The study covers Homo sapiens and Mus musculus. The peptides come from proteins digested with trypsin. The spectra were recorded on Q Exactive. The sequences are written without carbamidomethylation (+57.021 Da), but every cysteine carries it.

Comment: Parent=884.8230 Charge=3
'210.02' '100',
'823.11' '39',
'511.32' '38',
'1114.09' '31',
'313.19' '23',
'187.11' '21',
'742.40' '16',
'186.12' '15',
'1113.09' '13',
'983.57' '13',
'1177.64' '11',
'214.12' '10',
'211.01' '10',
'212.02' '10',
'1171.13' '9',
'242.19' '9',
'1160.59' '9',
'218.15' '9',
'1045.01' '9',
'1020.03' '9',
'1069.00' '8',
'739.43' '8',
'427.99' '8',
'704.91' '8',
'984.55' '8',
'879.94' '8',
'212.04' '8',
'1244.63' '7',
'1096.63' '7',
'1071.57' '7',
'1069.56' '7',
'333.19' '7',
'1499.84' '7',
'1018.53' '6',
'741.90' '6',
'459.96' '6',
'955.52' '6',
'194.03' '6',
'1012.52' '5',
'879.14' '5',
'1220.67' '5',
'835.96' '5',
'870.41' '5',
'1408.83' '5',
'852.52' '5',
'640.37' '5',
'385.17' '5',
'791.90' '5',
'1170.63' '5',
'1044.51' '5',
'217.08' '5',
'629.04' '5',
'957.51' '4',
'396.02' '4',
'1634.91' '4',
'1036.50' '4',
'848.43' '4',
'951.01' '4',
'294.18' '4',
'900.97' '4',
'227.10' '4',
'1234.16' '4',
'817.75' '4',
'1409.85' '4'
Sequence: SVLKSVESTSPEPSKIMLVEPPVAK
ID confidence: 99%
Alternative assignments: nothing close
Modified residues: none
Monoisotopic mass: 2651.4456 Da
Precursor error: +0.6 ppm
Share of listed intensity explained: 34%
Bonds covered: 14 of 24
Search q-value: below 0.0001
Observed mass: 2651.447 Da
Order not fixed by the main ion series: S1-V2, L3-K4, S8-S10, P11-E12, P13-K15, P21-V23, A24-K25
Assigned peaks:
'210.02' '100' unknown,
'823.11' '39' unknown,
'511.32' '38' y5,
'1114.09' '31' unknown,
'313.19' '23' PSK internal,
'187.11' '21' b2,
'742.40' '16' unknown,
'186.12' '15' unknown,
'1113.09' '13' y21^2,
'983.57' '13' y9,
'1177.64' '11' unknown,
'214.12' '10' unknown,
'211.01' '10' unknown,
'212.02' '10' unknown,
'1171.13' '9' unknown,
'242.19' '9' unknown,
'1160.59' '9' unknown,
'218.15' '9' y2,
'1045.01' '9' unknown,
'1020.03' '9' y19^2,
'1069.00' '8' unknown,
'739.43' '8' y7,
'427.99' '8' unknown,
'704.91' '8' y13^2,
'984.55' '8' unknown,
'879.94' '8' unknown,
'212.04' '8' unknown,
'1244.63' '7' b12,
'1096.63' '7' y10,
'1071.57' '7' b20^2,
'1069.56' '7' y20^2,
'333.19' '7' unknown,
'1499.84' '7' unknown,
'1018.53' '6' b10,
'741.90' '6' unknown,
'459.96' '6' unknown,
'955.52' '6' y18^2,
'194.03' '6' unknown,
'1012.52' '5' unknown,
'879.14' '5' parent-17^3,
'1220.67' '5' unknown,
'835.96' '5' unknown,
'870.41' '5' unknown,
'1408.83' '5' y13,
'852.52' '5' y8,
'640.37' '5' y6,
'385.17' '5' unknown,
'791.90' '5' unknown,
'1170.63' '5' unknown,
'1044.51' '5' unknown,
'217.08' '5' unknown,
'629.04' '5' unknown,
'957.51' '4' b18^2,
'396.02' '4' unknown,
'1634.91' '4' y15,
'1036.50' '4' unknown,
'848.43' '4' unknown,
'951.01' '4' unknown,
'294.18' '4' PPV internal,
'900.97' '4' b17^2,
'227.10' '4' unknown,
'1234.16' '4' unknown,
'817.75' '4' unknown,
'1409.85' '4' unknown